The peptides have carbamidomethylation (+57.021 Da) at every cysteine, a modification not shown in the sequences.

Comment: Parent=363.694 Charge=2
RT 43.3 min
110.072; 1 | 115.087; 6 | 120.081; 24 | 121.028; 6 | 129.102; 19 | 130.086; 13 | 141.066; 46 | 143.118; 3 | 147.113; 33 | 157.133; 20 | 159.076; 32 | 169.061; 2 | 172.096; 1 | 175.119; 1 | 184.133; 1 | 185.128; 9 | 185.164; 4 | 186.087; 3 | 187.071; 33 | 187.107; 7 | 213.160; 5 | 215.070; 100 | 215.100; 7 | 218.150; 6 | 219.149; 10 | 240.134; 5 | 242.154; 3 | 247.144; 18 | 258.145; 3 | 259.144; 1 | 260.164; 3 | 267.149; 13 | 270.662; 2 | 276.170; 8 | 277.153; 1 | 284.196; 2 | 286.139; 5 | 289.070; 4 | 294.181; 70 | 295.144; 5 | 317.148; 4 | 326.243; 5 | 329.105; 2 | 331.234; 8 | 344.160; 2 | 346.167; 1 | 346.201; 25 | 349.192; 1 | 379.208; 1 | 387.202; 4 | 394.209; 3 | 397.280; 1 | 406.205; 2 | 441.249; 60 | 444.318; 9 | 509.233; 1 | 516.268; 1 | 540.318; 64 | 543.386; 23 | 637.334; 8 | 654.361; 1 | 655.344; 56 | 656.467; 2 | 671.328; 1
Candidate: AN[+0.9840]VFFK, high, 99%
Chemical formula: C36H51N7O9
Calculated mass: 725.3748 Da
Share of listed intensity explained: 57%
Bond coverage: 5 of 5
From protein: Actin-related protein 2/3 complex subunit 3 (ARPC3, O15145)
Species: Homo sapiens
Neutral mass: 725.373 Da
Order not fixed by the main ion series: none
Assigned peaks: 120.081 -> imm F | 129.102 -> y1-H2O | 130.086 -> y1-NH3 | 147.113 -> y1 | 159.076 -> a2 | 169.061 -> b2-H2O | 187.071 -> b2 | 219.149 -> internal VF-CO | 247.144 -> internal VF | 258.145 -> a3 | 267.149 -> internal FF-CO | 270.662 -> y4^2+ | 276.170 -> y2-H2O | 277.153 -> y2-NH3 | 286.139 -> b3 | 294.181 -> y2 | 295.144 -> internal FF | 394.209 -> internal VFF | 441.249 -> y3 | 540.318 -> y4 | 655.344 -> y5

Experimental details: Organism(s): Homo sapiens. The protease used was trypsin. The method of fragmentation was HCD.